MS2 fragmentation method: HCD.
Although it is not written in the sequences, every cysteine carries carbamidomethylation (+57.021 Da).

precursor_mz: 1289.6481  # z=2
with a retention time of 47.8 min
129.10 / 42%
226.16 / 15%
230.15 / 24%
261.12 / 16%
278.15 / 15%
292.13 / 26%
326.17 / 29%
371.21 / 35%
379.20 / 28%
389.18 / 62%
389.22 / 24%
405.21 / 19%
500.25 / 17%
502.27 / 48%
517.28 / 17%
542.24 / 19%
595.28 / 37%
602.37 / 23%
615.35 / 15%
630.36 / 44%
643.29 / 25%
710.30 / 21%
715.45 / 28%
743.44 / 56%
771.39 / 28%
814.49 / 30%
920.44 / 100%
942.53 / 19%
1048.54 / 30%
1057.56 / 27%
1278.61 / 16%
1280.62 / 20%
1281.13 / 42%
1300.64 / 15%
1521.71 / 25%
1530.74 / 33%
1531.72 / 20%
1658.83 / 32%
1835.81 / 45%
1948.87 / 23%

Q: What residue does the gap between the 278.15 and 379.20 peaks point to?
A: Gap 101.05: threonine (T), residue mass 101.05.

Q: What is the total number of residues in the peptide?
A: Residues: 22.

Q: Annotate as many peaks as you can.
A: 278.15 [y2 +KM], 379.20 [y3 +T], 595.28 [y5 +SE], 710.30 [y6 +D], 920.44 [y8 +PI], 1048.54 [y9 +K], 1278.61 [y11 +TE], 1521.71 [y13 +NE], 1835.81 [y16 +AQD], 226.16 [b2 +KP], 389.22 [b3 +Y], 517.28 [b4 +Q], 630.36 [b5 +L], 743.44 [b6 +I], 814.49 [b7 +A], 942.53 [b8 +Q], 1057.56 [b9 +D], 1300.64 [b11 +NE], 1530.74 [b13 +TE], 1658.83 [b14 +K], 261.12 [y2-NH3], 371.21 [b3-H2O], 500.25 [b4-NH3], 602.37 [a5], 715.45 [a6], 1280.62 [precursor-H2O(2+)], 1281.13 [precursor-NH3(2+)], 230.15 [int. TK], 292.13 [int. YQ], 326.17 [int. PID], 389.18 [int. PYQ], 405.21 [int. YQL], 502.27 [int. PYQL], 542.24 [int. PIDSE], 615.35 [int. PYQLI], 643.29 [int. PIDSET]

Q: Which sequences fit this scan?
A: {"KPYQLIAQDNETEKPIDSETKM": "90%"}

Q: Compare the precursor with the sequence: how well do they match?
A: The m/z should be 1289.6389 in theory, so the error is +7.1 ppm.